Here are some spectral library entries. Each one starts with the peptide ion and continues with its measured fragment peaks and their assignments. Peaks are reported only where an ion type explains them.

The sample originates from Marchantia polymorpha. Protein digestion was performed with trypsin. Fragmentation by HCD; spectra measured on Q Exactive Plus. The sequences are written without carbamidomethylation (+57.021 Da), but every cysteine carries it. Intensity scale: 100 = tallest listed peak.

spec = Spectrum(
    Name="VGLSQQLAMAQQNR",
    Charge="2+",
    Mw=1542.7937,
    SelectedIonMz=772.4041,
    ions=[
    (101.071, 12.5, "immonium Q"),
    (129.102, 20.4, "a2"),
    (157.096, 13.9, "b2"),
    (171.111, 10.2, "GL internal"),
    (175.118, 18.5, "y1"),
    (216.097, 18.7, "SQ internal"),
    (242.149, 5.6, "QL internal"),
    (257.124, 7.0, "QQ internal"),
    (270.180, 9.0, "b3"),
    (289.162, 10.2, "y2"),
    (344.154, 13.6, "SQQ internal"),
    (417.220, 12.5, "y3"),
    (457.239, 10.2, "LSQQ internal"),
    (485.269, 7.7, "b5"),
    (545.275, 19.7, "y4"),
    (613.328, 9.7, "b6"),
    (616.315, 40.5, "y5"),
    (747.355, 53.1, "y6"),
    (763.893, 5.5, "parent-NH3^2"),
    (818.392, 100.0, "y7"),
    (931.475, 74.5, "y8"),
    (1042.504, 7.9, "y9-NH3"),
    (1059.533, 55.0, "y9"),
    (1170.554, 7.1, "y10-NH3"),
    (1444.727, 5.9, "y13")
]
)
Probability correct: 99%

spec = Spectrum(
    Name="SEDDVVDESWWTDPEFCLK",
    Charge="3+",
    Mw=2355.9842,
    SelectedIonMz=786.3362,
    ions=[
    (120.081, 7.6, "immonium F"),
    (129.101, 4.3, "y1-H2O"),
    (130.085, 4.8, "y1-NH3"),
    (147.112, 9.5, "y1"),
    (159.091, 100.0, "immonium W"),
    (189.086, 18.8, "a2"),
    (215.102, 5.2, "DV internal"),
    (217.081, 22.2, "b2"),
    (227.101, 4.5, "PE internal"),
    (245.075, 4.5, "ED internal"),
    (246.123, 4.2, "SW-CO internal"),
    (260.195, 4.0, "y2"),
    (274.118, 6.4, "SW internal"),
    (314.097, 4.6, "b3-H2O"),
    (330.129, 6.5, "DDV internal"),
    (332.107, 10.9, "b3"),
    (344.143, 3.0, "VDE internal"),
    (373.163, 3.1, "WW internal"),
    (374.168, 5.0, "PEF internal"),
    (397.197, 22.7, "y6^2"),
    (420.226, 12.3, "y3"),
    (429.123, 5.7, "b4-H2O"),
    (431.175, 3.7, "VDES internal"),
    (447.131, 13.7, "b4"),
    (518.205, 9.7, "a5"),
    (528.189, 8.0, "b5-H2O"),
    (534.201, 4.0, "PEFC internal"),
    (546.201, 12.1, "b5"),
    (567.294, 14.1, "y4"),
    (627.256, 5.0, "b6-H2O"),
    (645.272, 5.2, "b6"),
    (696.330, 6.4, "y5"),
    (793.387, 74.9, "y6"),
    (908.413, 22.5, "y7"),
    (958.355, 3.7, "b9-H2O"),
    (1009.461, 36.4, "y8"),
    (1195.539, 18.2, "y9")
]
)
Probability correct: 99%

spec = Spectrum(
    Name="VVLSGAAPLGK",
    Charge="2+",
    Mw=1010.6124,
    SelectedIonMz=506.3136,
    ions=[
    (129.102, 3.1, "y1-H2O"),
    (147.113, 2.8, "y1"),
    (171.149, 100.0, "a2"),
    (173.128, 7.4, "LS-CO internal"),
    (183.149, 1.8, "PL-CO internal"),
    (185.165, 4.7, "VL-CO internal"),
    (186.124, 2.5, "y2-H2O"),
    (187.108, 1.8, "y2-NH3"),
    (199.144, 76.4, "b2"),
    (201.123, 8.5, "LS internal"),
    (204.134, 11.7, "y2"),
    (211.144, 1.7, "PL internal"),
    (213.159, 2.8, "VL internal"),
    (216.097, 1.6, "SGA internal"),
    (258.144, 1.3, "LSG internal"),
    (268.165, 2.4, "PLG internal"),
    (282.180, 1.6, "APL internal"),
    (287.135, 4.4, "SGAA internal"),
    (300.191, 1.3, "y3-NH3"),
    (312.228, 4.9, "b3"),
    (357.213, 1.5, "VLSG internal"),
    (396.259, 4.4, "y4-H2O"),
    (398.239, 3.6, "y9-H2O^2"),
    (407.242, 1.7, "y9^2"),
    (414.270, 61.1, "y4"),
    (447.773, 2.5, "y10-H2O^2"),
    (468.282, 1.3, "y5-NH3"),
    (485.307, 10.2, "y5"),
    (556.341, 4.9, "y6"),
    (613.365, 31.2, "y7"),
    (682.383, 2.6, "y8-H2O"),
    (700.398, 58.3, "y8"),
    (795.466, 6.5, "y9-H2O"),
    (813.481, 65.3, "y9"),
    (912.554, 5.0, "y10")
]
)
Probability correct: 99%

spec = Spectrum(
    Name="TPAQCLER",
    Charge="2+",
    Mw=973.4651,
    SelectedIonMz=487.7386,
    ions=[
    (101.071, 7.6, "immonium Q"),
    (158.092, 7.7, "y1-NH3"),
    (171.113, 46.5, "a2"),
    (175.119, 52.0, "y1"),
    (181.097, 32.0, "b2-H2O"),
    (199.107, 25.0, "b2"),
    (252.134, 7.3, "b3-H2O"),
    (270.145, 11.3, "b3"),
    (297.154, 11.0, "PAQ internal"),
    (417.244, 12.1, "y3"),
    (428.704, 7.1, "y7-NH3^2"),
    (437.216, 100.0, "y7^2"),
    (577.276, 32.6, "y4"),
    (688.312, 9.0, "y5-NH3"),
    (705.333, 51.8, "y5"),
    (776.370, 76.5, "y6"),
    (873.424, 16.3, "y7")
]
)
Probability correct: 99%

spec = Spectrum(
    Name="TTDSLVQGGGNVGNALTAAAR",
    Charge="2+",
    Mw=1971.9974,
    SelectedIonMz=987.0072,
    ions=[
    (175.119, 11.5, "y1"),
    (201.123, 6.6, "SL internal"),
    (203.102, 4.5, "b2"),
    (228.134, 5.1, "VQ internal"),
    (246.156, 12.8, "y2"),
    (298.142, 4.3, "DSL-H2O internal"),
    (300.119, 4.8, "b3-H2O"),
    (300.192, 3.7, "SLV internal"),
    (316.151, 6.1, "DSL internal"),
    (317.192, 12.1, "y3"),
    (318.129, 6.2, "b3"),
    (387.150, 10.1, "b4-H2O"),
    (388.229, 13.0, "y4"),
    (405.160, 11.9, "b4"),
    (415.216, 4.8, "DSLV internal"),
    (417.198, 5.7, "TDSL internal"),
    (489.278, 17.4, "y5"),
    (490.250, 11.5, "a5"),
    (500.235, 24.8, "b5-H2O"),
    (518.245, 24.6, "b5"),
    (589.318, 4.8, "a6"),
    (599.302, 15.0, "b6-H2O"),
    (602.361, 10.9, "y6"),
    (617.315, 13.9, "b6"),
    (669.848, 5.0, "y15-H2O^2"),
    (673.402, 7.5, "y7"),
    (678.852, 6.0, "y15^2"),
    (728.382, 5.7, "y16^2"),
    (745.377, 5.6, "b7"),
    (787.443, 5.3, "y8"),
    (844.463, 43.6, "y9"),
    (943.534, 13.5, "y10"),
    (1057.569, 9.9, "y11"),
    (1114.599, 15.8, "y12"),
    (1129.549, 4.2, "b12"),
    (1171.617, 27.4, "y13"),
    (1211.604, 4.6, "y14-NH3"),
    (1228.638, 100.0, "y14"),
    (1338.699, 4.2, "y15-H2O"),
    (1339.674, 19.2, "y15-NH3"),
    (1356.698, 90.8, "y15"),
    (1455.765, 35.0, "y16")
]
)
Probability correct: 99%

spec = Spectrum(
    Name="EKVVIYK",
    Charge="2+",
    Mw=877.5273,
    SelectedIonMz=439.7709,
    ions=[
    (102.055, 16.2, "a1"),
    (129.102, 100.0, "y1-H2O"),
    (130.086, 26.0, "y1-NH3"),
    (136.076, 29.5, "immonium Y"),
    (147.113, 47.4, "y1"),
    (199.143, 9.4, "VV internal"),
    (213.159, 3.3, "VI internal"),
    (240.134, 39.9, "b2-H2O"),
    (258.144, 5.2, "b2"),
    (292.164, 4.3, "y2-H2O"),
    (310.175, 47.7, "y2"),
    (312.228, 5.4, "VVI internal"),
    (339.203, 19.1, "b3-H2O"),
    (357.213, 4.8, "b3"),
    (366.735, 4.3, "y6-NH3^2"),
    (375.247, 5.4, "y6^2"),
    (423.259, 31.0, "y3"),
    (430.765, 37.2, "parent-H2O^2"),
    (522.328, 22.3, "y4"),
    (551.353, 6.1, "b5-H2O"),
    (621.396, 32.6, "y5")
]
)
Probability correct: 99%